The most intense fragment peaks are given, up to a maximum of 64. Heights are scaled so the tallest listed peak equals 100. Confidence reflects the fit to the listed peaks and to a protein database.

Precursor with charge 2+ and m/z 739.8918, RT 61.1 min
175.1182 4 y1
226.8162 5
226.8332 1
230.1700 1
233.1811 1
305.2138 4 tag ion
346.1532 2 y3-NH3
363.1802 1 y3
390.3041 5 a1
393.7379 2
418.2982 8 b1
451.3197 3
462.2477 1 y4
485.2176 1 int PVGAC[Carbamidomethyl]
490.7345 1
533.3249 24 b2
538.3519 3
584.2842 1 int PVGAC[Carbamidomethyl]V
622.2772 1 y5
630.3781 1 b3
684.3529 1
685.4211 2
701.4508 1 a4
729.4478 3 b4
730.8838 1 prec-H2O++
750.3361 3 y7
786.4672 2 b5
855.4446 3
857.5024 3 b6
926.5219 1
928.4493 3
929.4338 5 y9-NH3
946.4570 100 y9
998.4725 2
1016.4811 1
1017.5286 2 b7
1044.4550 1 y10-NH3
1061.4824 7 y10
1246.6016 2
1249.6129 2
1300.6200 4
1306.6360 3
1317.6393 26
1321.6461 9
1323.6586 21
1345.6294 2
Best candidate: [TMTpro]-IDPVGAC[Carbamidomethyl]VGMR [99%]
Modified residues: a TMTpro tag on the N-terminus and carbamidomethylation on C7 | Monoisotopic mass: 1477.7706 Da | Cleavages seen: 9 of 10 | Measured neutral mass: 1477.769 Da | Residues the ladder does not order: G9-M10

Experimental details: The protease used was trypsin. Instrument = Orbitrap Fusion Lumos.